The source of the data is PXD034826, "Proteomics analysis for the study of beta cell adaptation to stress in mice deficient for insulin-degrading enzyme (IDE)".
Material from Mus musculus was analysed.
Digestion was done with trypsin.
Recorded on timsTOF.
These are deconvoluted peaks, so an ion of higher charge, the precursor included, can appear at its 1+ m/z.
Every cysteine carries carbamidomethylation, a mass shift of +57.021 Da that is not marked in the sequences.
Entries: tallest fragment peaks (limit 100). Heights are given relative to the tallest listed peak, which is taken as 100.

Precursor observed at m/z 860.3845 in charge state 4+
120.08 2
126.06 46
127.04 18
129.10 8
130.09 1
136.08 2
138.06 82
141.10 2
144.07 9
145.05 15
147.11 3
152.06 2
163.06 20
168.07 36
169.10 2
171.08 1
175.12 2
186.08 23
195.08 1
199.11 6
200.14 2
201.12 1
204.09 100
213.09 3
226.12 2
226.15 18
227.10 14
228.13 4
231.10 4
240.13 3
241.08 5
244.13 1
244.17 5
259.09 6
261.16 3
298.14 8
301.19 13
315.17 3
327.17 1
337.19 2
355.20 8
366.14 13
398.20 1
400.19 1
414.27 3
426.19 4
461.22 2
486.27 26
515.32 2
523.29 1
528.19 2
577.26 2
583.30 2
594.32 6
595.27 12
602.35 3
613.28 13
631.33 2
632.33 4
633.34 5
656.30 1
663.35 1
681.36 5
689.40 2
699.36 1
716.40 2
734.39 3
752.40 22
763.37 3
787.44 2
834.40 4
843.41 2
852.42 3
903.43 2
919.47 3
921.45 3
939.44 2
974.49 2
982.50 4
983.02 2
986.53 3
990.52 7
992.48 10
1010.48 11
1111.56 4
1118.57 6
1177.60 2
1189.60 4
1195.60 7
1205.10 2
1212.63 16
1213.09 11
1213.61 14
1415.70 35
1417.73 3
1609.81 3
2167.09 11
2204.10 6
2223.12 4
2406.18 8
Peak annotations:
y1: 147.11
y2: 244.17
y3: 301.19
y4: 414.27
y5: 515.32
y6: 602.35
y7: 716.40
y8: 787.44
y10: 986.53
y12: 1212.63
y17: 1609.81
y20++: 982.50
b2: 259.09
b5: 613.28
b8: 852.42
b9: 939.44
b10: 1010.48
y1-H2O: 129.10
y1-NH3: 130.09
y2-H2O: 226.15
y7-NH3: 699.36
y12-NH3: 1195.60
y13-H2O++: 633.34
b2-H2O: 241.08
b5-H2O: 595.27
b5-H2O++: 298.14
b7-H2O: 763.37
b8-H2O: 834.40
b9-H2O: 921.45
b9-H2O++: 461.22
b10-H2O: 992.48
a2: 231.10
ox HexNAc fragment: 138.06
ox HexNAc fragment: 144.07
ox HexNAc-2H2O: 168.07
ox HexNAc-H2O: 186.08
ox HexNAc: 204.09
ox HexHexNAc: 366.14
ox Hex2HexNAc: 528.19
Y0++: 1111.56
Y1++: 1213.09
int PA-CO: 141.10
int PA: 169.10
int EP-CO: 199.11
int EP: 227.10
int PAA: 240.13
int PAAS: 327.17
int EPK-H2O: 337.19
int EPK: 355.20
int PAASA: 398.20
int EAQA: 400.19
int PKEPA: 523.29
int PKEPAA: 594.32
First choice: EEPKEPAASAPEAQAN[Glycan:HexNAc2Hex5]STLGPK
Match confidence: 90%
Molecular formula: C140H228N28O71
Calculated mass: 3437.5091 Da
Intensity explained: 62%
Cleavages seen: 14 of 21
Protein's organism: Mus musculus
Order taken from the database: P3-E5, P6-A8, P11-E12, A13-Q14